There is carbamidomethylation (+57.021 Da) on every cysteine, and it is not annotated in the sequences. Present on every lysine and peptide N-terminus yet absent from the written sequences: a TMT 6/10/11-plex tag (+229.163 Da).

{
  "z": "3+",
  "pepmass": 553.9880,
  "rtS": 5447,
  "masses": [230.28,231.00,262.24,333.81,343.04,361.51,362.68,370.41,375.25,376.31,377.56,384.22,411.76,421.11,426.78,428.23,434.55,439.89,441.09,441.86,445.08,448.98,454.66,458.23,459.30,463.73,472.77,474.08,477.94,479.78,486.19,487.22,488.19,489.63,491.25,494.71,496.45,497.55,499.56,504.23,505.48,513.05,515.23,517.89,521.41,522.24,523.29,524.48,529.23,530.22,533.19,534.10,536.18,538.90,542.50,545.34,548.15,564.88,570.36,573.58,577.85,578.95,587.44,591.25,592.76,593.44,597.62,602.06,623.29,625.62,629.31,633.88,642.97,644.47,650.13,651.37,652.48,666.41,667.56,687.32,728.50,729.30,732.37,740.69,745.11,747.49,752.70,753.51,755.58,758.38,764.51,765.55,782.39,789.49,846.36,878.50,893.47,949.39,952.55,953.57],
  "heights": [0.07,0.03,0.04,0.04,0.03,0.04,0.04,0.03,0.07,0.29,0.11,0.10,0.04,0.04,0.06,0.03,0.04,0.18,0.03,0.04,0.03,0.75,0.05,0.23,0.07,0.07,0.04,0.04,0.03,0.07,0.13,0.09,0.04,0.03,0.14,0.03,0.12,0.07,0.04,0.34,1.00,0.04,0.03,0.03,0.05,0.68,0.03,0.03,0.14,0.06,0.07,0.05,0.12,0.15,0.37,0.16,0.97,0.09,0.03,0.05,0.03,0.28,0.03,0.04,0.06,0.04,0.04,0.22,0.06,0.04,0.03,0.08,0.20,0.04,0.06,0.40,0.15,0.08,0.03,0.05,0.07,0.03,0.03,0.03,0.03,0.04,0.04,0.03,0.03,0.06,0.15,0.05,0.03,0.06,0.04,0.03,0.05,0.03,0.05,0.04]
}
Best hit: LDAHTELFQK (confidence 99%)
Modifications: only the fixed ones | Calculated mass: 1658.9398 Da | Error: +1.5 ppm | Intensity explained: 56% | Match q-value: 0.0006 | Protein match: Exocyst complex component Sec3 PIP2-binding N-terminal domain-containing protein (PAPYR_2571, A0ABQ8US07) | Protein's organism: Paratrimastix pyriformis | Observed mass: 1658.942 Da | Stretches of unproven order: L1-D2
Assigned peaks:
m/z 376.31: y1 +K
m/z 504.23: y2 +Q
m/z 651.37: y3 +F
m/z 764.51: y4 +L
m/z 893.47: y5 +E
m/z 602.06: y8^2+ +AHT
m/z 458.23: b2 +LD
m/z 529.23: b3 +A
m/z 666.41: b4 +H
m/z 384.22: b5^2+ +T
m/z 448.98: b6^2+ +E
m/z 505.48: b7^2+ +L
m/z 578.95: b8^2+ +F
m/z 642.97: b9^2+ +Q
m/z 486.19: y2-H2O
m/z 496.45: b7-H2O^2+
m/z 439.89: b6-H2O^2+ or y9^3+
m/z 548.15: precursor-H2O^3+
m/z 459.30: b2 iso1
m/z 530.22: b3 iso1
m/z 652.48: y3 iso1
m/z 667.56: b4 iso1
m/z 765.55: y4 iso1

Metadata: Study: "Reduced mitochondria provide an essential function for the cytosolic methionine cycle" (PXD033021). The material is from Paratrimastix pyriformis. Experimental condition: material: cells; tmt channels: differential centrifugation subcellular fractions (LOPIT). enzyme=trypsin. MS instrument: Orbitrap Fusion | fragmentation: CID. Fragment tolerance: 0.5 m/z.